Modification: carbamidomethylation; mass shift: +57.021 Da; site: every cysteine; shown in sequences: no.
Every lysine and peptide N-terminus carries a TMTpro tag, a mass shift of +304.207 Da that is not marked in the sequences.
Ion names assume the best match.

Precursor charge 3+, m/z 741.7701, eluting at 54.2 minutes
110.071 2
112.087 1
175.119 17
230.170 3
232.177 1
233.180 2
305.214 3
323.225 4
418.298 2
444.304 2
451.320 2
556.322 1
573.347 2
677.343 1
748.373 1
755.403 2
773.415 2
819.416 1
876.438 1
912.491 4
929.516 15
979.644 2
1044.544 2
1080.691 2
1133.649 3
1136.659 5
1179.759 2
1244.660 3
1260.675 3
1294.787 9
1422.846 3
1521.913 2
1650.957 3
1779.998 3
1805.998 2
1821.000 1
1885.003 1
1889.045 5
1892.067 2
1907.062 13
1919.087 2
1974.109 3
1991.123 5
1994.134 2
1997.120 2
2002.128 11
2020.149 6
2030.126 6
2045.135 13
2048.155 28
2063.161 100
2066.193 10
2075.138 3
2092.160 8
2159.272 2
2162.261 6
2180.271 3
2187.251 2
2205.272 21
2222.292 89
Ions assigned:
- y1, 175.12
- y3, 444.30
- y4, 573.35
- y7, 929.52
- y8, 1044.54
- y10, 1244.66
- y12, 1806.00
- b1, 418.30
- b3, 979.64
- b4, 1080.69
- b5, 1179.76
- b6, 1294.79
- b7, 1422.85
- b8, 1521.91
- b9, 1650.96
- b10, 1780.00
- y4-NH3, 556.32
- y7-NH3, 912.49
- imm(R-NH3), 112.09
- cleaved tag, 305.21
Sequence: IKETVDQVEELRR
Chance of being right: 0.99
PTMs: only the fixed ones
Monoisotopic mass: 2222.2880 Da
Error: +0.2 ppm
Share of listed intensity explained: 17%
Cleavages seen: 10 of 12
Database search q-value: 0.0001
Neutral mass: 2222.288 Da
Stretches of unproven order: K2-E3, L11-R12

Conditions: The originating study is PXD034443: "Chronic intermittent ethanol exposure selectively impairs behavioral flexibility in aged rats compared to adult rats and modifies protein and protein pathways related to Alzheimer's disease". The sample comes from Rattus norvegicus. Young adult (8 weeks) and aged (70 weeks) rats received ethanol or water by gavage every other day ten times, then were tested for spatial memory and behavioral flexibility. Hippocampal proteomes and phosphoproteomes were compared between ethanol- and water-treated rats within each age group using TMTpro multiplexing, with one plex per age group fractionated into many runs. Sample conditions: material: hippocampus; time: aged (70 weeks old at start); tmt mix: ethanol gavage and water gavage rats; fraction: 3. Proteins were subjected to digestion with trypsin. MS instrument: Q Exactive HF.